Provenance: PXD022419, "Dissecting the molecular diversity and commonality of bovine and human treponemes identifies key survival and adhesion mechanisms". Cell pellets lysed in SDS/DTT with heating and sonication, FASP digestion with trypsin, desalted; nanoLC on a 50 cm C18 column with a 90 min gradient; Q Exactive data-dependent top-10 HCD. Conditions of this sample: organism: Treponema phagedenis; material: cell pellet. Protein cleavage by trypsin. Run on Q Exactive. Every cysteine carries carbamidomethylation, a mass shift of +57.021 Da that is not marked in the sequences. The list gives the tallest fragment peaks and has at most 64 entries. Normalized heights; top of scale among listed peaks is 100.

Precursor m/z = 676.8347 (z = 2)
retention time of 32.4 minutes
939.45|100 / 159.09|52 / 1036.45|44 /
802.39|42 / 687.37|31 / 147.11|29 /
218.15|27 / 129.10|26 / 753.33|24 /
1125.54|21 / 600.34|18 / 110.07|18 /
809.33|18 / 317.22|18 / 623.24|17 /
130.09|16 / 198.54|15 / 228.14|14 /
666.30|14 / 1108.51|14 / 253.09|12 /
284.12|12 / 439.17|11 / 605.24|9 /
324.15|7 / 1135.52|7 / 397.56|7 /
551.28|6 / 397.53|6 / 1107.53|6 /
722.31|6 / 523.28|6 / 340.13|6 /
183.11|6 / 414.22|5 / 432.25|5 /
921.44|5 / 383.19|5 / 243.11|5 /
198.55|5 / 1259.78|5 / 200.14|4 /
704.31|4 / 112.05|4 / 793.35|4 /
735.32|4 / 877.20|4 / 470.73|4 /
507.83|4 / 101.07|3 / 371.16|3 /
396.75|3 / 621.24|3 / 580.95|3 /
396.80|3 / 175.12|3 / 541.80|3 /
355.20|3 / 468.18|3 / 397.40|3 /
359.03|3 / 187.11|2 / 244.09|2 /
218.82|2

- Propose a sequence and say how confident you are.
  GAVWHDSPADVAK
Certainty: 99%

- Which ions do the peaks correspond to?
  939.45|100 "y9" / 159.09|52 "imm. W" / 1036.45|44 "b10" /
802.39|42 "y8" / 687.37|31 "y7" / 147.11|29 "y1" /
218.15|27 "y2" / 129.10|26 "y1-H2O" / 753.33|24 "b7" /
1125.54|21 "y10" / 600.34|18 "y6" / 110.07|18 "imm. H" /
809.33|18 "none" / 317.22|18 "y3" / 623.24|17 "none" /
130.09|16 "y1-NH3" / 198.54|15 "none" / 228.14|14 "b3" /
666.30|14 "b6" / 1108.51|14 "y10-NH3" / 253.09|12 "int HD" /
284.12|12 "int PAD" / 439.17|11 "int WHD" / 605.24|9 "none" /
324.15|7 "int WH" / 1135.52|7 "b11" / 397.56|7 "none" /
551.28|6 "b5" / 397.53|6 "none" / 1107.53|6 "y10-H2O" /
722.31|6 "none" / 523.28|6 "a5" / 340.13|6 "int HDS" /
183.11|6 "none" / 414.22|5 "b4" / 432.25|5 "y4" /
921.44|5 "none" / 383.19|5 "int PADV" / 243.11|5 "none" /
198.55|5 "none" / 1259.78|5 "none" / 200.14|4 "a3" /
704.31|4 "none" / 112.05|4 "none" / 793.35|4 "none" /
735.32|4 "b7-H2O" / 877.20|4 "none" / 470.73|4 "none" /
507.83|4 "none" / 101.07|3 "a2" / 371.16|3 "int DSPA" /
396.75|3 "none" / 621.24|3 "none" / 580.95|3 "none" /
396.80|3 "none" / 175.12|3 "none" / 541.80|3 "none" /
355.20|3 "none" / 468.18|3 "none" / 397.40|3 "none" /
359.03|3 "none" / 187.11|2 "none" / 244.09|2 "none" /
218.82|2 "none"

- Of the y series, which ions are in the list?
  y1, y2, y3, y4, y6, y7, y8, y9 and y10.

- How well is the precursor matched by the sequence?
  By calculation the m/z is 676.8333, which means an error of +2.1 ppm.